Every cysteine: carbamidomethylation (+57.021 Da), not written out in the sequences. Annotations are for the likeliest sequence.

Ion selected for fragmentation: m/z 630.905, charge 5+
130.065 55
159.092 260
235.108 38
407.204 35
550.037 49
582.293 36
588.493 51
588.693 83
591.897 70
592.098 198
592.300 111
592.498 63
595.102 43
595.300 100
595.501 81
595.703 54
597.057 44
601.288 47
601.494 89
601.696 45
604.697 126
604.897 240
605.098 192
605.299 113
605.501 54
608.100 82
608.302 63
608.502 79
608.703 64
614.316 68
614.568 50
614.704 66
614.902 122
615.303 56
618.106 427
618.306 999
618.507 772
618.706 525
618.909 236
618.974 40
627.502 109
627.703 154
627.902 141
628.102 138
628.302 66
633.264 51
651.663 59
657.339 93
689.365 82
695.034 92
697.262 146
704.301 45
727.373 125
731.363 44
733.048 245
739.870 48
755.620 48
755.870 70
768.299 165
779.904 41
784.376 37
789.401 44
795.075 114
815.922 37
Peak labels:
mz,ion
159.09,W immonium
407.20,a3+
595.30,y14+++
618.11,precursor-CH4SO^5
618.31,precursor-CH4SO^5 isotope
618.51,precursor-CH4SO^5 2nd isotope
618.71,precursor-CH4SO^5 3rd isotope
627.50,precursor-NH3^5
627.70,precursor-NH3^5 isotope
627.90,precursor-NH3^5 2nd isotope
628.10,precursor-NH3^5 3rd isotope
633.26,b5-CH4SO+
657.34,y16+++
695.03,y17+++
697.26,b5+
704.30,b6-CH4SO+
733.05,y18+++
768.30,b6+
795.08,y19+++
Peptide candidates:
#1 DRYM[Oxidation]DAWNLVSRTYSSRIQRERSNM 90%
Mods: oxidation on M4 | Monoisotopic mass: 3149.4883 Da | Backbone bonds with an ion: 6 of 24 | From protein: Mitochondrial import inner membrane translocase subunit (LOC113493127, A0A7E5VEL7) | Residues: 66-90 | Organism: Trichoplusia ni | Order not shown by the fragments: D1-D5, V10-S11, R12-M25

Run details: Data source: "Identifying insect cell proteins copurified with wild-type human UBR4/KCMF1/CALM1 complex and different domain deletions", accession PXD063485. Material from Trichoplusia ni was analysed. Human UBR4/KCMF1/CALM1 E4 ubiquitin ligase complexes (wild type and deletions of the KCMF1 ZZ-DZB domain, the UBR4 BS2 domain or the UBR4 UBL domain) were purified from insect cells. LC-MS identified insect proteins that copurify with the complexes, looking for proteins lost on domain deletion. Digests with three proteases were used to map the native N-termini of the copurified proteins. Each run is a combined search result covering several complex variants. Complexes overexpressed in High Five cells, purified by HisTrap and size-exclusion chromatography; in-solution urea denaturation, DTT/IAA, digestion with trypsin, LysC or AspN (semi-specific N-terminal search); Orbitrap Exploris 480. Recorded for this sample: strain: High Five cells; material: purified recombinant human UBR4/KCMF1/CALM1 complex with copurified insect proteins; extract: HisTrap affinity and size-exclusion purification. Enzyme: Asp-N. These are HCD spectra acquired on Orbitrap Exploris 480.